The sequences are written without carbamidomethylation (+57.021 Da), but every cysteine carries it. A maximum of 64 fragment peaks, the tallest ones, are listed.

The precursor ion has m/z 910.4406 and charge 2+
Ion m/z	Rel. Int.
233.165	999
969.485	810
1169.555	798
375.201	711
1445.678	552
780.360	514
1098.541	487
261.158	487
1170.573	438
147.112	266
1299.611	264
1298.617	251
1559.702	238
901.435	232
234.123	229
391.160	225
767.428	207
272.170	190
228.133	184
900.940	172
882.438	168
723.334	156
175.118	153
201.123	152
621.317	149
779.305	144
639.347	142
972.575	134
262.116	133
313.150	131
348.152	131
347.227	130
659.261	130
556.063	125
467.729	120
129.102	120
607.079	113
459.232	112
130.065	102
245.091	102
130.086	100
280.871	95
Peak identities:
147.112  y(1)
347.227  y(3)
767.428  y(6)
969.485  y(8)
1098.541  y(9)
1169.555  y(10)
1298.617  y(11)
1445.678  y(12)
723.334  y(12)^2
1559.702  y(13)
780.360  y(13)^2
261.158  b(2)
375.201  b(3)
129.102  y(1)-H2O
130.086  y(1)-NH3
621.317  y(5)-H2O
233.165  a(2)
901.435  p-H2O^2
201.123  int. SI
228.133  int. LN
234.123  int. NF-CO
262.116  int. NF
348.152  int. FEA
391.160  int. NFE
1299.611  y(11) M+1
Best match: FLNFEAESDKYESIK (confident)
Modified residues: none; Molecular formula: C83H122N18O28; Intensity explained: 77%; Cleavages seen: 9 of 14; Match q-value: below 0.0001; Taxon: Mytilus edulis

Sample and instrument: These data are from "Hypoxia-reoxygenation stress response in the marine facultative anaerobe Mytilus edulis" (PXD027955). The biological material was derived from Mytilus edulis. The proteins were cleaved with trypsin. Acquisition was done on Q Exactive.